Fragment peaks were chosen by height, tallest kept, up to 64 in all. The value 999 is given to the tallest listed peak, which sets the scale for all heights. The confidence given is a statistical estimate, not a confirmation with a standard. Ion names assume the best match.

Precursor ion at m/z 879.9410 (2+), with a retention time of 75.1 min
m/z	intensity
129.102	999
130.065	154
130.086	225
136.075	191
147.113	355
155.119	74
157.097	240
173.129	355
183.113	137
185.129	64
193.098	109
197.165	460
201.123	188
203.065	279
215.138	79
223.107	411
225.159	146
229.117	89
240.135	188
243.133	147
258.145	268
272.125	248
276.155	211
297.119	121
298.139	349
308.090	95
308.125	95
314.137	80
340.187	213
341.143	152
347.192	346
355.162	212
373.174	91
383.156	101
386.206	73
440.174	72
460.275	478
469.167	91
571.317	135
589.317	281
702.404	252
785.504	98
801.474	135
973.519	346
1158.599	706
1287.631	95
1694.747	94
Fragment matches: 147.113 is y(1) +K; 276.155 is y(2) +E; 347.192 is y(3) +A; 460.275 is y(4) +L; 589.317 is y(5) +E; 702.404 is y(6) +I; 801.474 is y(7) +V; 973.519 is y(9) +GD; 1158.599 is y(11) +GQ; 1287.631 is y(12) +E; 157.097 is b(2) +GV; 272.125 is b(3) +D; 130.086 is y(1)-17; 258.145 is y(2)-18; 341.143 is b(4)-18; 129.102 is a(2); 173.129 is internal-SL-28; 183.113 is internal-SL-18; 185.129 is internal-LA; 201.123 is internal-SL; 203.065 is internal-DS; 215.138 is internal-LE-28; 243.133 is internal-LE
Proposed sequence: GVDSLEGQGDVIELAEK, almost certain
Molecular formula: C74H123N19O30; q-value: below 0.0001; Organism: Priestia megaterium

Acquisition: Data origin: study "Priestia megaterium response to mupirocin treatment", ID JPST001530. Species sampled: Priestia megaterium NBRC 15308 = ATCC 14581. The study examines the expression of two isoleucyl-tRNA synthetase genes (ileS1, constitutive; ileS2, stress-induced and conferring mupirocin resistance) in Priestia megaterium. Cells were grown under control conditions and with mupirocin, and their proteomes were analysed. Conditions of this sample: strain: NBRC 15308 (ATCC 14581). Protease: trypsin. Which instrument? Q Exactive.